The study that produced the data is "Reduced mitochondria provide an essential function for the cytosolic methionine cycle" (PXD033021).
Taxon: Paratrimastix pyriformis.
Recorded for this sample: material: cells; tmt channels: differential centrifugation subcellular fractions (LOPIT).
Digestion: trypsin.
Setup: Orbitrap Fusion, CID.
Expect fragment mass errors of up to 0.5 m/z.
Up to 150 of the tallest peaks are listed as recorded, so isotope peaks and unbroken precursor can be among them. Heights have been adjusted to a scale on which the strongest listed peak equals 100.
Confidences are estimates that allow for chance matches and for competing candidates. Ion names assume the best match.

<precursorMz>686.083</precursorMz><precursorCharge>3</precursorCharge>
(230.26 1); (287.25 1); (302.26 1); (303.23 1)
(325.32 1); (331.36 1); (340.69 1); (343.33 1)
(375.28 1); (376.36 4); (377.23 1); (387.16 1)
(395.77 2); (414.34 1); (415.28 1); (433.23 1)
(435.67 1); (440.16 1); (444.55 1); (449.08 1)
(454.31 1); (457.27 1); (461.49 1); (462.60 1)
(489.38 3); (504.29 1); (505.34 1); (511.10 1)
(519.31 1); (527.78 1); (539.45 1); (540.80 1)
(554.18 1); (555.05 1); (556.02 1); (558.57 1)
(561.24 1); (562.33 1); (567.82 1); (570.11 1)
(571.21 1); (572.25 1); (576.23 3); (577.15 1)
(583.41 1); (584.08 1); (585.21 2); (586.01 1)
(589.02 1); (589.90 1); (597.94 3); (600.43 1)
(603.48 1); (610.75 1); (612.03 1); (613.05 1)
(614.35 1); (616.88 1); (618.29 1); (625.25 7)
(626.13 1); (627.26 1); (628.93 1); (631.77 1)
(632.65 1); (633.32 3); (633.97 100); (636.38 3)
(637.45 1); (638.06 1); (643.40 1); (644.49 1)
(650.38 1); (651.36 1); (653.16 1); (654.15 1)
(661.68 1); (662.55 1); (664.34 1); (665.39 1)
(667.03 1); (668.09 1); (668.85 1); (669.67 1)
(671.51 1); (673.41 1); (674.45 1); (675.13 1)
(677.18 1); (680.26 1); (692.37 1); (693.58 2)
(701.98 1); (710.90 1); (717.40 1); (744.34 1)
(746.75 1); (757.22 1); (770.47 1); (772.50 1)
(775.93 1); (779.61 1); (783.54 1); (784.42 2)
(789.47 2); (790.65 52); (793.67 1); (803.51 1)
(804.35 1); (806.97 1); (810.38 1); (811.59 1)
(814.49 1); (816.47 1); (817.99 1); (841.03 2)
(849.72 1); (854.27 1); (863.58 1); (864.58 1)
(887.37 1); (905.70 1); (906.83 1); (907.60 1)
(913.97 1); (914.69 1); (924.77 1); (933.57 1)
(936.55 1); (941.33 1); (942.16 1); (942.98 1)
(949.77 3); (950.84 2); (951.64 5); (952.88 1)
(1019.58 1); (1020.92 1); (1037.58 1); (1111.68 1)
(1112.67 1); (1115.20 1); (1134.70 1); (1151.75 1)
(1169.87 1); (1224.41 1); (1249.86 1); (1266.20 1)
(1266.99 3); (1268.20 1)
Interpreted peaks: y1 (376.36); y2 (489.38); y3 (636.38); y5 (790.65); b9 (1266.99); b9^2 (633.97); b12^2 (784.42); y1 iso1 (377.23); y3 iso1 (637.45)
Best match: (+229.16)-TLRPINLNDPGFIK(+229.16) (0.99)
PTMs: a TMT 6/10/11-plex tag on the N-terminus and a TMT 6/10/11-plex tag on K14
Molecular formula: C89[13C]8H160N22[15N]2O24
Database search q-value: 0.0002
Protein: 18S rRNA biogenesis protein (PAPYR_6717, A0ABQ8UEM5)
Species: Paratrimastix pyriformis